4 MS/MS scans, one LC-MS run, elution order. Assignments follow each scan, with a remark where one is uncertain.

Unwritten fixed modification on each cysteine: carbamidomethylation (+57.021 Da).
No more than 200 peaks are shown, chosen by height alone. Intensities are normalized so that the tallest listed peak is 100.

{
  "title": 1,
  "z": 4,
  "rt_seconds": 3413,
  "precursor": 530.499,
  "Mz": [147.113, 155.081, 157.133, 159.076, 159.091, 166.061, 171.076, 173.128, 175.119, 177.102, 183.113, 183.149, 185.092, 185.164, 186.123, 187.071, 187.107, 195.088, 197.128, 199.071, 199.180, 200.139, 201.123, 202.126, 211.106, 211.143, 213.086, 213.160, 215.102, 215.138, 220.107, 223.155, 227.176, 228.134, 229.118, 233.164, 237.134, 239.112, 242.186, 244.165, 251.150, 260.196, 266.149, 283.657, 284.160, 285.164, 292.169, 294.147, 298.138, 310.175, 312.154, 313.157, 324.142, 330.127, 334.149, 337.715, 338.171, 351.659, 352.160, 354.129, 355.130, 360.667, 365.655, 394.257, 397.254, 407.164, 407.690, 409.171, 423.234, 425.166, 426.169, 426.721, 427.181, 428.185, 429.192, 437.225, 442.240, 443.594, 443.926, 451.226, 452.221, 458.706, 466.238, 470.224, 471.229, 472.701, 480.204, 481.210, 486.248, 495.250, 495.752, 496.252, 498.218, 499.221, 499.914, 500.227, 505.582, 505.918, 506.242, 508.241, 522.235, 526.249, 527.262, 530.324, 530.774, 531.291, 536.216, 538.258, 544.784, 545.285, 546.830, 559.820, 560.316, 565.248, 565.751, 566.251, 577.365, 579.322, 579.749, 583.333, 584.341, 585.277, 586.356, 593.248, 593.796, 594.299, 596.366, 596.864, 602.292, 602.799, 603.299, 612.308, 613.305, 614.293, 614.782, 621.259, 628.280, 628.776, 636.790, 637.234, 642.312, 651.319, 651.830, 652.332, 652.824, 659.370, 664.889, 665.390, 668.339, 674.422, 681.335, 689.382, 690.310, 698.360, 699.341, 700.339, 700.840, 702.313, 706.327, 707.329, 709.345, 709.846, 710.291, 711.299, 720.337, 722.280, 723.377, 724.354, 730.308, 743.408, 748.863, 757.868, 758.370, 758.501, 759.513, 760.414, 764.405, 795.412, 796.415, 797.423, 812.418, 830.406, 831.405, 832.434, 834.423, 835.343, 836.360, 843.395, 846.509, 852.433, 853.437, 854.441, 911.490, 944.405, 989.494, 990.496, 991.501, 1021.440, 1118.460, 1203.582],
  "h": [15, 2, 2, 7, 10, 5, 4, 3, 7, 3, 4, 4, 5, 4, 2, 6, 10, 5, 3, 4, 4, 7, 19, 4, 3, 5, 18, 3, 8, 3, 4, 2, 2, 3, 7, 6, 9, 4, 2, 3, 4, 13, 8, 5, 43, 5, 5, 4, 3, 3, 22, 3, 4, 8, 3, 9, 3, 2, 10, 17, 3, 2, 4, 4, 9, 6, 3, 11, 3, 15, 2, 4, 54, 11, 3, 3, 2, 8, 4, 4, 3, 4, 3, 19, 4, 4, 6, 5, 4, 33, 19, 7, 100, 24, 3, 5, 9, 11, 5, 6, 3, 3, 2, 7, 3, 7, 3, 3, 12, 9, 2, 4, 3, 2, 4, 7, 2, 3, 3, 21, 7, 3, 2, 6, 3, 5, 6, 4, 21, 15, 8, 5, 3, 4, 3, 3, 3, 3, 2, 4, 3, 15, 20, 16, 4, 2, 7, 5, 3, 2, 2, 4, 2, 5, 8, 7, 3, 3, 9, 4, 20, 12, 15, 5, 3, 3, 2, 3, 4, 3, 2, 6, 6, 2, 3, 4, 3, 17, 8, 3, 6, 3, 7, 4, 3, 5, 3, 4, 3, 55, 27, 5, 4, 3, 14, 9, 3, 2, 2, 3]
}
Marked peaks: y1 +K = 147.113, y2 +L = 260.196, y3 +H = 397.254, y4 +W = 583.333, y4²⁺ = 292.169, y5 +D = 698.360, y6 +P = 795.412, y7 +G = 852.433, y7²⁺ = 426.721, y8 +H = 989.494, y8²⁺ = 495.250, y9²⁺ +V = 544.784, y10 +D = 1203.582, y10²⁺ = 602.292, y11²⁺ +V = 651.830, y12²⁺ +D = 709.345, y13²⁺ +P = 757.868, y13³⁺ = 505.582, y2-H2O = 242.186, y4-NH3²⁺ = 283.657, y5-NH3 = 681.335, y7-H2O = 834.423, y8-H2O²⁺ = 486.248, y13-H2O²⁺ = 748.863, int. PDV = 312.154, int. DVD = 330.127, int. DVH = 352.160, int. HGPD = 407.164, int. PDVD = 427.181, int. WHL = 437.225, int. VDVH = 451.226, int. PDVDV = 526.249, W immonium = 159.091, int. PDV iso1 = 313.157, int. PDVD iso1 = 428.185, int. PDVD iso2 = 429.192, y8²⁺ iso1 = 495.752, y8²⁺ iso2 = 496.252, y13³⁺ iso1 = 505.918, y9²⁺ iso1 = 545.285, y4 iso1 = 584.341, y10²⁺ iso1 = 602.799, y10²⁺ iso2 = 603.299, y11²⁺ iso1 = 652.332, y12²⁺ iso1 = 709.846, y13²⁺ iso1 = 758.370, y6 iso1 = 796.415, y6 iso2 = 797.423, y7 iso1 = 853.437, y7 iso2 = 854.441, y8 iso1 = 990.496, y8 iso2 = 991.501
Rank 1: (carb)-M(ox)DIDAPDVDVHGPDWHLK
Match confidence: 90%
Modified residues: carbamylation on the N-terminus and oxidation on M1 | Molecular formula: C92H135N25O31S | Explained intensity: 41% | Taxon: Homo sapiens

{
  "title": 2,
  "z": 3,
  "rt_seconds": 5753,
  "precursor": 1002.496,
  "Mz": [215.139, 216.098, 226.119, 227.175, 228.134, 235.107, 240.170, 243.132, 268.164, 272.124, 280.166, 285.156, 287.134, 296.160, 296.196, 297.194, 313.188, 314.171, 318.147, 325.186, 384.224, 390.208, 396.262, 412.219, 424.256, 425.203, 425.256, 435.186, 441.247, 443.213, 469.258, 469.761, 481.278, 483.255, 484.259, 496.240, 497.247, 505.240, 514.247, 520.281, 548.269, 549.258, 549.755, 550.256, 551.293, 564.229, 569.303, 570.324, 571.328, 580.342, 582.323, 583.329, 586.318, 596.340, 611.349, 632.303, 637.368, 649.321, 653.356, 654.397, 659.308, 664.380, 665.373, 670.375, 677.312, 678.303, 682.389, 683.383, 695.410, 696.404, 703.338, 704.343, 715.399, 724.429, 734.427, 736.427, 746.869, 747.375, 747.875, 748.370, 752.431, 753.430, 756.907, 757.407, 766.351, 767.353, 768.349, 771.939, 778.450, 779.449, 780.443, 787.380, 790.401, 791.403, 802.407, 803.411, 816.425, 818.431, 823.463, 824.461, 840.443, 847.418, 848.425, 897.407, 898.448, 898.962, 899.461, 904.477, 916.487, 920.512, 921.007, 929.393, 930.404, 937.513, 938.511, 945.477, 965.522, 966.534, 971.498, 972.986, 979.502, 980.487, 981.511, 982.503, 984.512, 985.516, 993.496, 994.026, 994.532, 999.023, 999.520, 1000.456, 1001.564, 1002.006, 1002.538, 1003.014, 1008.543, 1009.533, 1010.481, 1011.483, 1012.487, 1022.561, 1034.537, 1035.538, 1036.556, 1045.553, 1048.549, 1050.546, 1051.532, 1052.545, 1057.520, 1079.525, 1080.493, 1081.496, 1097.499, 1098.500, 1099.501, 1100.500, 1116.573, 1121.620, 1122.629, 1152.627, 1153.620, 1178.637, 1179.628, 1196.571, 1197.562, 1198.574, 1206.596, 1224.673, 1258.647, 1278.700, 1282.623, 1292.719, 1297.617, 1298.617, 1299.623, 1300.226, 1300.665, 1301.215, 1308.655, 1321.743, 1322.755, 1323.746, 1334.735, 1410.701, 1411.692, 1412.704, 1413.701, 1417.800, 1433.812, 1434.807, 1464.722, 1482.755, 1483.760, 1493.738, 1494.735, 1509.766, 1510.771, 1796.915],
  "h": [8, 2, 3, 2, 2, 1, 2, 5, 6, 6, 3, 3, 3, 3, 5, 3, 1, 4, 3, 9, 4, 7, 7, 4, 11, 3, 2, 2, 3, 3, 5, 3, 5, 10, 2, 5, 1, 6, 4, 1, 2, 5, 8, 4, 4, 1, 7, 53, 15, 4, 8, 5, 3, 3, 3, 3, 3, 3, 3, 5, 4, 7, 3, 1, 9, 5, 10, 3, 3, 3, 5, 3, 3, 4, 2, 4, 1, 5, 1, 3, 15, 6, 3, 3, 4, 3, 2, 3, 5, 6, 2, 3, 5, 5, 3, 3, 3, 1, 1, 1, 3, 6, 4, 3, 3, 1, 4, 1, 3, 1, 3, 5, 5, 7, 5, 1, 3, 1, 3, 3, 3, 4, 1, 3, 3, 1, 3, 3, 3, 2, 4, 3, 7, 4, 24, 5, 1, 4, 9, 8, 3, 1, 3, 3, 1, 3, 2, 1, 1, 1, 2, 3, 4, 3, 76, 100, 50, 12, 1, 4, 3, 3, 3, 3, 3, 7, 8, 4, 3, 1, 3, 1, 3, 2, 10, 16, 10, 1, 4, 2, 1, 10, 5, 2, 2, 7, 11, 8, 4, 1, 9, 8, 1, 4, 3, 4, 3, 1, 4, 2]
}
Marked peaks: y3 +SQR = 390.208, y4 +D = 505.240, y6 +FN = 766.351, y7 +Y = 929.393, y8 +A = 1000.456, y9 +P = 1097.499, y9²⁺ = 549.258, y10 +V = 1196.571, y11 +T = 1297.617, y11²⁺ = 649.321, y12 +I = 1410.701, y13 +V = 1509.766, y9-NH3 = 1080.493, y13-NH3²⁺ = 746.869, b19-H2O²⁺ = 994.026, y9²⁺ iso1 = 549.755, y9²⁺ iso2 = 550.256, y13-NH3²⁺ iso1 = 747.375, y13-NH3²⁺ iso2 = 747.875, y6 iso1 = 767.353, y7 iso1 = 930.404, b19-H2O²⁺ iso1 = 994.532, y9-NH3 iso1 = 1081.496, y9 iso1 = 1098.500, y9 iso2 = 1099.501, y9 iso3 = 1100.500, y11 iso1 = 1298.617, y11 iso2 = 1299.623, y13 iso1 = 1510.771
Rank 1: ETAEAYLGQPVKHAVITVPAYFNDSQR selected as M+1
Match confidence: 45%
Runners-up: ETAEAYLGQ(deam)PVKHAVITVPAYFNDSQR (40%)
The extra dalton could be deamidation or an isotope peak.
Taxon: Homo sapiens

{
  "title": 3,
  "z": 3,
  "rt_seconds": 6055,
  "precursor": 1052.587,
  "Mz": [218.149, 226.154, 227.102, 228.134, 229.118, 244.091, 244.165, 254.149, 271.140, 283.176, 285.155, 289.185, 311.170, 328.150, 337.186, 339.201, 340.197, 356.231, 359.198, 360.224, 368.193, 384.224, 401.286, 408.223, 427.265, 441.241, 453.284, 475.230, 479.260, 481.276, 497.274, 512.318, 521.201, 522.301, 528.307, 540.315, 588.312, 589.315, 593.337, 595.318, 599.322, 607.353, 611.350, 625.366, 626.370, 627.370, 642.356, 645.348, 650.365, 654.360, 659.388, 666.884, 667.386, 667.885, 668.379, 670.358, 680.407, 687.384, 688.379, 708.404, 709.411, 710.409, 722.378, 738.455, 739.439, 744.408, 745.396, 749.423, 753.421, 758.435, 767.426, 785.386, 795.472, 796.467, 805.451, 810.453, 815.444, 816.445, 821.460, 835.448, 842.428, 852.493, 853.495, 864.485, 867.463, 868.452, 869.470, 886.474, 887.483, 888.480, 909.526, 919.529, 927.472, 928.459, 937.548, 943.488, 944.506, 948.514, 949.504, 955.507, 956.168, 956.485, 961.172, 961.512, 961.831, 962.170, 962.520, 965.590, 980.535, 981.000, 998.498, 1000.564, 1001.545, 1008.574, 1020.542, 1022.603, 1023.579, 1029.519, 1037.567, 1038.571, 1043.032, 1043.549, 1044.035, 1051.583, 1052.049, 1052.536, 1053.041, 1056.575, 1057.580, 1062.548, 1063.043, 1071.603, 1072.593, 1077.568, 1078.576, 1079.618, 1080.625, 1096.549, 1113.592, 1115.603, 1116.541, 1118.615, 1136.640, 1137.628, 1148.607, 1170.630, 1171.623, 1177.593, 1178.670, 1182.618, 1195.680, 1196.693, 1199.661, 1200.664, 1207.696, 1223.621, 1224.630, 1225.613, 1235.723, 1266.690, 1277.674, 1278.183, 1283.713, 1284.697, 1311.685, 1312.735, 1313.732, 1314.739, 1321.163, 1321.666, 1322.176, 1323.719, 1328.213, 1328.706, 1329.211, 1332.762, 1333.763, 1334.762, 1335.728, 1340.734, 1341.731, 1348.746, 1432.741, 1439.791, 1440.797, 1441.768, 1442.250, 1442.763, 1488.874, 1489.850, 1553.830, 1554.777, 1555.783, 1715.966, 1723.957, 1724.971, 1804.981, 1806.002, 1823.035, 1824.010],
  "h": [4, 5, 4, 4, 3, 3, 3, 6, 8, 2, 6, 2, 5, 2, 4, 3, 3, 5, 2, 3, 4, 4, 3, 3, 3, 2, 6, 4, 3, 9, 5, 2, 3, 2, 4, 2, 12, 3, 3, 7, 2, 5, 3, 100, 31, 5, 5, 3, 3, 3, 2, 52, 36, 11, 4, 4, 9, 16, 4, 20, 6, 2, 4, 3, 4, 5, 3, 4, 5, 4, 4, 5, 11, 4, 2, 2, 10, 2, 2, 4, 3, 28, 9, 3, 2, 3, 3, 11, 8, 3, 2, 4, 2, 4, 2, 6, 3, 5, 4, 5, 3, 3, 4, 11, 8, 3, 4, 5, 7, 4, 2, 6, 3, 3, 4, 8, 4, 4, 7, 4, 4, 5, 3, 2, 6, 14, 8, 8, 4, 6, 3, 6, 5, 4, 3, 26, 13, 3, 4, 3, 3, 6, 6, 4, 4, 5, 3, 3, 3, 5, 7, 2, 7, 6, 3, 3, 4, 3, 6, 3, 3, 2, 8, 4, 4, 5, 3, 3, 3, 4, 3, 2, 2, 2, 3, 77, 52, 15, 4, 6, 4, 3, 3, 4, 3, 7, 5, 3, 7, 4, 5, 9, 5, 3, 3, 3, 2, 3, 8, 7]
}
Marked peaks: y2 +AK = 218.149, y3 +A = 289.185, y4 +A = 360.224, y6 +PA = 528.307, y7 +P = 625.366, y8 +I = 738.455, y9 +G = 795.472, y10 +G = 852.493, y11 +L = 965.590, y12 +G = 1022.603, y13 +G = 1079.618, y13²⁺ = 540.315, y14 +V = 1178.670, y15 +G = 1235.723, y16 +P = 1332.762, y16²⁺ = 666.884, y18 +GV = 1488.874, y21 +GGL = 1715.966, b3 +AAQ = 271.140, b5 +FG = 475.230, b6 +L = 588.312, b7 +V = 687.384, b8 +G = 744.408, b9 +A = 815.444, b10 +A = 886.474, b11 +G = 943.488, b12 +L = 1056.575, b13 +G = 1113.592, b14 +G = 1170.630, b15 +L = 1283.713, b16 +G = 1340.734, b17 +V = 1439.791, b19 +GG = 1553.830, b21 +LG = 1723.957, b22 +V = 1823.035, y20-NH3²⁺ = 821.460, b7-NH3 = 670.358, b10-H2O = 868.452, b15-NH3 = 1266.690, b16-NH3 = 1323.719, b22-H2O = 1804.981, b22-NH3 = 1806.002, a7 = 659.388, a16 = 1312.735, int. VGA = 228.134, int. GVP = 254.149, int. GLGG = 285.155, int. GVPG = 311.170, int. PPAA = 337.186, int. PGVGG = 368.193, int. PPAAA = 408.223, int. PPAAAA = 479.260, int. PGVGGL = 481.276, b6 iso1 = 589.315, y7 iso1 = 626.370, y7 iso2 = 627.370, y16²⁺ iso1 = 667.386, y16²⁺ iso2 = 667.885, b9 iso1 = 816.445, y10 iso1 = 853.495, b10 iso1 = 887.483, b10 iso2 = 888.480, b12 iso1 = 1057.580, y13 iso1 = 1080.625, b14 iso1 = 1171.623, a16 iso1 = 1313.732, a16 iso2 = 1314.739, y16 iso1 = 1333.763, y16 iso2 = 1334.762, b16 iso1 = 1341.731, b17 iso1 = 1440.797, b21 iso1 = 1724.971
Rank 1: AAQFGLVGAAGLGGLGVGGLGVPGVGGLGGIPPAAAAK selected as M+1
Match confidence: 90%
Modified residues: none | Molecular formula: C143H236N40O40 | Explained intensity: 58% | Taxon: Homo sapiens

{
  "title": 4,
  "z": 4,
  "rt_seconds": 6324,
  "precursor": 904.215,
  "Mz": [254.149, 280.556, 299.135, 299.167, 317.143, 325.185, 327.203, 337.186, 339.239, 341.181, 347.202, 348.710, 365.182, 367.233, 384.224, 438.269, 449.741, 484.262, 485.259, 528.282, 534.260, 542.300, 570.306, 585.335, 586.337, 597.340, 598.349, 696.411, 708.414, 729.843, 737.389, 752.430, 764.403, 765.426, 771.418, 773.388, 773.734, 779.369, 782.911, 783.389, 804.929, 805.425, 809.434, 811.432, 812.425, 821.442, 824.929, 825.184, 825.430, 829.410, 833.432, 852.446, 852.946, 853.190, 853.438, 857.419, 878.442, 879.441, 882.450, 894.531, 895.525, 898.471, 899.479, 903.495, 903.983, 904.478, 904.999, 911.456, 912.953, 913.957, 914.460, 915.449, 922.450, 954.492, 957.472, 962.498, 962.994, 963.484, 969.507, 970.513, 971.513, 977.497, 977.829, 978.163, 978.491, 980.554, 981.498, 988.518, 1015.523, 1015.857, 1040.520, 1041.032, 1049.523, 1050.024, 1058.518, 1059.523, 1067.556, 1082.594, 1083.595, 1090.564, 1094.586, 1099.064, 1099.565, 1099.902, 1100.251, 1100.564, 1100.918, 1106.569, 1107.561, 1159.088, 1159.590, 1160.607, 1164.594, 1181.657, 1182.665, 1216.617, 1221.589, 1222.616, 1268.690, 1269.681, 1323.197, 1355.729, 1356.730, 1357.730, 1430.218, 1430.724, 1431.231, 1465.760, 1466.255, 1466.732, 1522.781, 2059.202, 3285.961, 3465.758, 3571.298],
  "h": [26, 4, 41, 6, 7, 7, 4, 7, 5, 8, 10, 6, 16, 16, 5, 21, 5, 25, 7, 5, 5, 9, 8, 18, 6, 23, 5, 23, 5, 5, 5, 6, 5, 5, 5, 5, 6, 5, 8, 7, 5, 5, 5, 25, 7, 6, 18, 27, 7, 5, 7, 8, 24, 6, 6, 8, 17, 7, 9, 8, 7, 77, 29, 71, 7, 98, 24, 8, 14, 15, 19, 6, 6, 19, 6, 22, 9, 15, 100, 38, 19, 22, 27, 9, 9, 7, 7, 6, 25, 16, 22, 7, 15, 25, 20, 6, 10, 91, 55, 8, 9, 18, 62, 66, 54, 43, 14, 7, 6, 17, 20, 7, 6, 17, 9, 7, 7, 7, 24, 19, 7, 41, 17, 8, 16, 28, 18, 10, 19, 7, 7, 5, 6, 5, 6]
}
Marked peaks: y3 +ATR = 347.202, y4 +H = 484.262, y5 +I = 597.340, y6 +V = 696.411, y6²⁺ = 348.710, y7 +D = 811.432, y8 +S = 898.471, y8²⁺ = 449.741, y9²⁺ +A = 485.259, y10 +L = 1082.594, y12 +SV = 1268.690, y13 +S = 1355.729, y15²⁺ +SV = 771.418, y21²⁺ = 1159.088, y26²⁺ = 1430.218, y27²⁺ +A = 1465.760, y27³⁺ = 977.497, y31³⁺ = 1099.565, y31⁴⁺ = 824.929, b3 +STQ = 317.143, b10 = 969.507, b12 +VL = 1181.657, b23²⁺ = 1216.617, b3-H2O = 299.135, b8-NH3 = 737.389, int. PGV = 254.149, int. PGVI = 367.233, int. PGVIA = 438.269, y31⁴⁺ iso1 = 825.184, y31⁴⁺ iso2 = 825.430, y8 iso1 = 899.479, b10 iso1 = 970.513, b10 iso2 = 971.513, y27³⁺ iso1 = 977.829, y27³⁺ iso2 = 978.163, y27³⁺ iso3 = 978.491, y10 iso1 = 1083.595, y31³⁺ iso1 = 1099.902, y21²⁺ iso1 = 1159.590, b12 iso1 = 1182.665, y13 iso1 = 1356.730, y13 iso2 = 1357.730, y26²⁺ iso1 = 1430.724, y26²⁺ iso2 = 1431.231, y27²⁺ iso1 = 1466.255
Rank 1: STQPGVIASQVLDLRDDEFSVSSVLASDVIHATR selected as M+1
Match confidence: 85%
Modified residues: none | Molecular formula: C155H254N44O55 | Explained intensity: 52% | Taxon: Homo sapiens

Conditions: Taxon: Homo sapiens. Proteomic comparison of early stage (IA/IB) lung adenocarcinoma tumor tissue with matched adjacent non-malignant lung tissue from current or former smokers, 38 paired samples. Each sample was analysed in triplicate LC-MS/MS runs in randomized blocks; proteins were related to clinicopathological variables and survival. Experimental condition: material: lung tissue; clinical group: adjacent non-malignant lung tissue; method: nanoLC-MS/MS, Q Exactive Plus, data-dependent, label-free. The proteins were cleaved with trypsin. Precursors were fragmented using HCD.